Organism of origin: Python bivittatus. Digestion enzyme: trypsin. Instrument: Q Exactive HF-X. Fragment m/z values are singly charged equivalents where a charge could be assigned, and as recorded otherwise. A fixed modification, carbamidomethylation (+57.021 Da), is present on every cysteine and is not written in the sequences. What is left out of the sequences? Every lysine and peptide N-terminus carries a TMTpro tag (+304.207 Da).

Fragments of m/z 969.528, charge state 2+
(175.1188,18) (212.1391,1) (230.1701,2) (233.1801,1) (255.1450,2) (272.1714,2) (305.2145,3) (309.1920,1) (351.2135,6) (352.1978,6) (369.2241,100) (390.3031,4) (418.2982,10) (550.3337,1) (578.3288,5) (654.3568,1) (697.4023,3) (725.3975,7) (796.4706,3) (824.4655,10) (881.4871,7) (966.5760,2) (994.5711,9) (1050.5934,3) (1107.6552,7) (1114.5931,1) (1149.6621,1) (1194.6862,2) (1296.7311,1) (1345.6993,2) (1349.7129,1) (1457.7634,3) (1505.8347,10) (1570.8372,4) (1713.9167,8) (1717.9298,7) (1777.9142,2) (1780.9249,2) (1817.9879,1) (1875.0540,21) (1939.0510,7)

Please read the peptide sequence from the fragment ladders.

With m/z 969.528 and charge 2+, the precursor has a neutral mass of 1937.041 Da.

y series read C-terminus first; origin at water plus a proton (19.018):
y1 175.1188: +156.1010 = R
y2 272.1714: +97.0526 = P
y3 369.2241: +97.0527 = P
y(n) 1114.5931: +745.3690 = a stretch that the mass alone does not identify
From: last y ion; to: whole peptide (MH+); difference: 823.46 = a stretch that the mass alone does not identify

Reading from the N-terminal end, the b series starts at a proton (1.007):
b1 418.2982: +417.2909 = L/I with the terminal +304.21
b2 578.3288: +160.0306 = C(+57.02)
b3 725.3975: +147.0687 = F
b4 824.4655: +99.0680 = V
b5 881.4871: +57.0216 = G
b6 994.5711: +113.0840 = L/I
b7 1107.6552: +113.0841 = L/I
b8 1194.6862: +87.0310 = S

Across the two ladders, b 1194.6862 to the complement of y 369.2241: 375.15 = a stretch that the mass alone does not identify

Combined: LCFVGLLS{375.15}PPR. These steps give only the mass of each gap. Leu and Ile weigh the same, so both are written L.

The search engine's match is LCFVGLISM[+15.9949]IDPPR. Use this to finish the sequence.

Gap 375.15 -> M[+15.9949]ID (375.146)
Total: 1937.044 Da calculated, 1937.041 Da from the precursor.

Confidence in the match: secure, 99%
Assigned peaks: {"369.2241": "y3+", "175.1188": "y1+", "1505.8347": "b11-CH4SO+", "824.4655": "b4+", "418.2982": "b1+", "994.5711": "b6+", "1107.6552": "b7+", "881.4871": "b5+", "725.3975": "b3+", "351.2135": "y3-H2O+", "352.1978": "y3-NH3+", "578.3288": "b2+", "390.3031": "a1+", "305.2145": "intact tag", "697.4023": "a3+", "1050.5934": "y10-CH4SO+", "796.4706": "a4+", "966.5760": "a6+", "1194.6862": "b8+", "255.1450": "y2-NH3+", "272.1714": "y2+", "1296.7311": "y12-CH4SO+", "1114.5931": "y10+", "1149.6621": "y11-CH4SO+", "550.3337": "a2+"}